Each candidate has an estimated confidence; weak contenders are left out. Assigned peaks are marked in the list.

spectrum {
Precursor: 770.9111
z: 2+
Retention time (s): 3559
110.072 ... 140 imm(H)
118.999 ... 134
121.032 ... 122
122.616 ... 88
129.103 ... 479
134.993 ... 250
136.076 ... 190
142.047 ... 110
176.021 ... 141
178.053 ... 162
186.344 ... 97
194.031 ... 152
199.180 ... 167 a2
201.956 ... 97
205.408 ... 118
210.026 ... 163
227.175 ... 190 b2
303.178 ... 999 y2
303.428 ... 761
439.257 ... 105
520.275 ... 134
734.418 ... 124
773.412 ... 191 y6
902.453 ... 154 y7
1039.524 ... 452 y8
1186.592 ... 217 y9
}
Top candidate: LLQFHELELDQR
Confidence: 99%
Modifications: none
Monoisotopic mass: 1539.8045 Da
Organism: Drosophila virilis
Precursor neutral mass: 1539.808 Da

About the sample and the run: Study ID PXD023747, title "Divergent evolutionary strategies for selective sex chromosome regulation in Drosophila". The sample comes from Drosophila virilis. Sample conditions: treatment: FLAG pull-down of MSL2vir-FLAG; extract: anti-FLAG affinity purification, on-bead tryptic digest. For digestion, trypsin was used. Fragmentation was carried out by HCD, with Q Exactive HF as the instrument.